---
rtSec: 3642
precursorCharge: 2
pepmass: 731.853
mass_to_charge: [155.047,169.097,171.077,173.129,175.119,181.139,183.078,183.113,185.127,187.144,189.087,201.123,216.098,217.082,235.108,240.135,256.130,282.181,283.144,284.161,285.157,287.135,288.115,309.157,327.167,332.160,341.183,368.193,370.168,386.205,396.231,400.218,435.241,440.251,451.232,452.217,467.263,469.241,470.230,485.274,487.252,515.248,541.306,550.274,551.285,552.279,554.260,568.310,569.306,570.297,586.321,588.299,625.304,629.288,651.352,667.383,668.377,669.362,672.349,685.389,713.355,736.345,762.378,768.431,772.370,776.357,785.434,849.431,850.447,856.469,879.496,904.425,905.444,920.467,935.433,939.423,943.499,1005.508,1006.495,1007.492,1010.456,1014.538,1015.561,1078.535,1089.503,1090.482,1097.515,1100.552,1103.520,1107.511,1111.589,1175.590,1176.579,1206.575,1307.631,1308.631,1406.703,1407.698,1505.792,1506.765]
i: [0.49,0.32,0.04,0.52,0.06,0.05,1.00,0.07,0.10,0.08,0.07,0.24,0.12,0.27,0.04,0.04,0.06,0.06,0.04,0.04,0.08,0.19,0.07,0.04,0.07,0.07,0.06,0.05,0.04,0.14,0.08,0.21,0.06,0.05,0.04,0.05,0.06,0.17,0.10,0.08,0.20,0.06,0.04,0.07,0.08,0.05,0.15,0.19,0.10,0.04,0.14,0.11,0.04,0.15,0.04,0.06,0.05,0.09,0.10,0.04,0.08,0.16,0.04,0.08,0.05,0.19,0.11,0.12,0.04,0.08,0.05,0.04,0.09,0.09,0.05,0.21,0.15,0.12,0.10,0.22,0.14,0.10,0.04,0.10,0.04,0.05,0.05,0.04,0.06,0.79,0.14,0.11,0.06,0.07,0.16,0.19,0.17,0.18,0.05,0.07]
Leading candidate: TDAPASALWDIM[Oxidation]R
How sure: 0.90
Monoisotopic mass: 1461.6922 Da
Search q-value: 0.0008
Protein: tRNA (guanine(26)-N(2))-dimethyltransferase (TRMT1, Q9NXH9)
Protein positions: 488-500
Ions assigned: 175.119 is y1 | 189.087 is a2 | 217.082 is b2 | 435.241 is y3 | 588.299 is y10++ | 672.349 is y5-CH4SO | 736.345 is y5 | 785.434 is y6-CH4SO | 849.431 is y6 | 856.469 is y7-CH4SO | 920.467 is y7 | 943.499 is y8-CH4SO | 1007.492 is y8 | 1010.456 is b10-H2O | 1014.538 is y9-CH4SO | 1078.535 is y9 | 1111.589 is y10-CH4SO | 1175.590 is y10

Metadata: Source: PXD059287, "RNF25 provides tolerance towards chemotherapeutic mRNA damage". Species of origin: Homo sapiens. SILAC HAP1 lysates (RIPA, 500 mM NaCl, sonication) pooled 1:1:1, acetone precipitated, trypsin digested; diGly antibody or TiO2 enrichment, SCX fractionation, StageTips; nanoLC C18 55 cm, DDA top15 HCD on Orbitrap. Sample details: strain: HAP1; material: cells; dose: 5 µM; time: 4 hours; extract: diGly (ubiquitin remnant) peptide enrichment. Digestion protease: trypsin. Run on Q Exactive Plus, fragmented with HCD.